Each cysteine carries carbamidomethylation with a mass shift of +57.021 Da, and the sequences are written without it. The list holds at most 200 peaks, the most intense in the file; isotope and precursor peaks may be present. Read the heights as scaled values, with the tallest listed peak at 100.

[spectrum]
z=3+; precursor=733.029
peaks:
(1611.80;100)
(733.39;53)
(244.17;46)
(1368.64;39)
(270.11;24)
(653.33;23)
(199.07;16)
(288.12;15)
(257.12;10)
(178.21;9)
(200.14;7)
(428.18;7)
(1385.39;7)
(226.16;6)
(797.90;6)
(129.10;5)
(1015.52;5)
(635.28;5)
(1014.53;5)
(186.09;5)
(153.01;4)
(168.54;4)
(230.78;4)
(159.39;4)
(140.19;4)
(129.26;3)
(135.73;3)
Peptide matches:
* DTAANIPSDQGIEGNKQDVPK, tentative
Precursor neutral mass: 2196.065 Da
Matched peaks: 244.17: y2; 1014.53: y9; 1611.80: y15; 288.12: b3; 129.10: y1-18; 226.16: y2-18; 797.90: y15-17^2; 199.07: b2-18; 270.11: b3-18; 186.09: internal AN; 257.12: internal AAN; 428.18: internal PSDQ

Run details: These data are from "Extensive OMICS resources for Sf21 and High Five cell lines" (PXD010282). Species in the dataset: Spodoptera frugiperda and Trichoplusia ni. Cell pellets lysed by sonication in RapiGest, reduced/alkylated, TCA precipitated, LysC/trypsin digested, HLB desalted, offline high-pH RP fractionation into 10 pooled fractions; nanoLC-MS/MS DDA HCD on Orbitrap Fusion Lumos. Recorded for this sample: strain: High Five; material: cells; extract: tryptic peptides, high pH reversed-phase prefractionated; method: MaxQuant Andromeda peak list, HCD FTMS. The digestion used trypsin. Fragment m/z values are singly charged equivalents where a charge could be assigned, and as recorded otherwise.